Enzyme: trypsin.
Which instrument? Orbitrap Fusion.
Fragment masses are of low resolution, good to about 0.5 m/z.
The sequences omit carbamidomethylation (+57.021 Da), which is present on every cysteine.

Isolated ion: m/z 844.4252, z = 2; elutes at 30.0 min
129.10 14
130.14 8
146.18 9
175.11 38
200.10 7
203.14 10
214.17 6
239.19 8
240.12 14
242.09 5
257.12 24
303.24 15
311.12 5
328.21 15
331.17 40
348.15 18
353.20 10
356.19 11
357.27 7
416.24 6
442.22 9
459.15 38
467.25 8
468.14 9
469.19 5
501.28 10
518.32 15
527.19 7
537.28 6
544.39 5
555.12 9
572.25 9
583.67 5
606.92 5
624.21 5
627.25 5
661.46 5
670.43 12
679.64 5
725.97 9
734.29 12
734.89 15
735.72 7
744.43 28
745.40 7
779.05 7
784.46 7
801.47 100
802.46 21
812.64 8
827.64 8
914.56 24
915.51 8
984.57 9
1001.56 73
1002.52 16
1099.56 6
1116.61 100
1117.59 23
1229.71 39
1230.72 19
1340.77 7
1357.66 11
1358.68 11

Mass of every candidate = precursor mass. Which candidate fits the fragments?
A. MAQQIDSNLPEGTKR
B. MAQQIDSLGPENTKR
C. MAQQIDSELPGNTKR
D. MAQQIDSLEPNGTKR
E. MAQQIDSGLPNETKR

Select B (MAQQIDSLGPENTKR).

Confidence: high
Labelled peaks: 303.24 (y2) | 518.32 (y4) | 744.43 (y6) | 801.47 (y7) | 914.56 (y8) | 1001.56 (y9) | 1116.61 (y10) | 1229.71 (y11) | 1357.66 (y12) | 679.64 (y12++) | 779.05 (y14++) | 203.14 (b2) | 331.17 (b3) | 459.15 (b4) | 572.25 (b5) | 784.46 (y7-NH3) | 984.57 (y9-NH3) | 1099.56 (y10-NH3) | 1340.77 (y12-NH3) | 442.22 (b4-NH3) | 544.39 (a5) | 175.11 (y1 or a2) | 501.28 (y4-NH3 or y9++) | 670.43 (b6-NH3 or y12-H2O++) | 745.40 (y6 isotope) | 802.46 (y7 isotope) | 915.51 (y8 isotope) | 1002.52 (y9 isotope) | 1117.59 (y10 isotope) | 1230.72 (y11 isotope) | 1358.68 (y12 isotope)